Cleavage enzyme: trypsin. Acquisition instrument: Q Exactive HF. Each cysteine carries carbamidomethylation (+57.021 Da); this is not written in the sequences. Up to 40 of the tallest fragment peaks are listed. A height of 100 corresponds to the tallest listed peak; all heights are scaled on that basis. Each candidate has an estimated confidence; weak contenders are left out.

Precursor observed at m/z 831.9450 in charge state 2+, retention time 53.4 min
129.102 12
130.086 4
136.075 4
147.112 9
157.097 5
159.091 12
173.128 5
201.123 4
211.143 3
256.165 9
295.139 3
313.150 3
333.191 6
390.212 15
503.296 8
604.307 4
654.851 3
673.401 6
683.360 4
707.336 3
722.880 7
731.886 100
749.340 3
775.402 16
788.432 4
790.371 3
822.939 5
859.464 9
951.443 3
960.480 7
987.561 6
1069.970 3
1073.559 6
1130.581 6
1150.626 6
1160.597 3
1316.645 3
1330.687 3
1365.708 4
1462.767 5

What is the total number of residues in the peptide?
Its length is 16 residues.

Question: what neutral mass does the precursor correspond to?
1661.875 Da [(m/z − 1.00728) × 2].

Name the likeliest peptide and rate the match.
LSPGGTYKADAVIGWK 99%

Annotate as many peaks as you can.
y14^2+ 731.886
y15^2+ 775.402
y3 390.212
y1-18 129.102
imm. W 159.091
y1 147.112
y8 859.464
y4 503.296
y14-18^2+ 722.880
y9 987.561
y2 333.191
y10 1150.626
y6 673.401
p-18^2+ 822.939
a2 173.128
y14 1462.767
y7 788.432
y1-17 130.086
PGGTYK internal 604.307
b2 201.123
y13^2+ 683.360
y13 1365.708
imm. Y 136.075
PGGT internal 313.150
y12^2+ 654.851
b12 1160.597
b14 1330.687

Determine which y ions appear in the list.
y1, y2, y3, y4, y6, y7, y8, y9, y10, y12, y13, y14 and y15.